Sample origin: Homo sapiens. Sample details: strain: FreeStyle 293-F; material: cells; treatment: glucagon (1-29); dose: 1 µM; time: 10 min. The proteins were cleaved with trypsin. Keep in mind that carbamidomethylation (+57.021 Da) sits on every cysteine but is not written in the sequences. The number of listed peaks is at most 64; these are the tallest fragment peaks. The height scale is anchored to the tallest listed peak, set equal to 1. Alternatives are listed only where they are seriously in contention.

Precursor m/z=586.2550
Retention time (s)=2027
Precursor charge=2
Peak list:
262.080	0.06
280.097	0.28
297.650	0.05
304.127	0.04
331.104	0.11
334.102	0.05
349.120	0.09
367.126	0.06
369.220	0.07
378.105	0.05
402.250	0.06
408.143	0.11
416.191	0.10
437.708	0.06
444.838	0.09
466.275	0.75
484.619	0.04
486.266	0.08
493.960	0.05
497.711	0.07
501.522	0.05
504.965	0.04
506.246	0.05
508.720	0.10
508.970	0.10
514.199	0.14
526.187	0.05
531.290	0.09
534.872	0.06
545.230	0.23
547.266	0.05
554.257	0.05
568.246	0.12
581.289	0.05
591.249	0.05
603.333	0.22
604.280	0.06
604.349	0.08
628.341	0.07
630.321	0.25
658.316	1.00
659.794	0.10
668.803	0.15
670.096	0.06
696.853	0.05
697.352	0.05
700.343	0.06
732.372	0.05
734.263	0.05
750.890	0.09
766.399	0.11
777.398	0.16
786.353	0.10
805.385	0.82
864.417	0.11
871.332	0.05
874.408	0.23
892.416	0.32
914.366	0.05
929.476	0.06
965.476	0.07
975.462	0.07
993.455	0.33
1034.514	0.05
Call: RGSDELFSTC
Assignment confidence: high
Mods: only the fixed ones; Elemental formula: C47H74N14O19S; Theoretical neutral mass: 1170.4975 Da; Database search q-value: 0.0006; Protein match: Polypyrimidine tract-binding protein 1 (PTBP1, P26599); Measured neutral mass: 1170.495 Da; Residues the ladder does not order: R1-D4
Assigned peaks: 280.097 y2, 367.126 y3, 514.199 y4, 416.191 b4, 545.230 b5, 658.316 b6, 805.385 b7, 892.416 b8, 993.455 b9, 349.120 y3-H2O, 874.408 b8-H2O, 437.708 b8-H2O++, 975.462 b9-H2O, 630.321 a6, 864.417 a8, 965.476 a9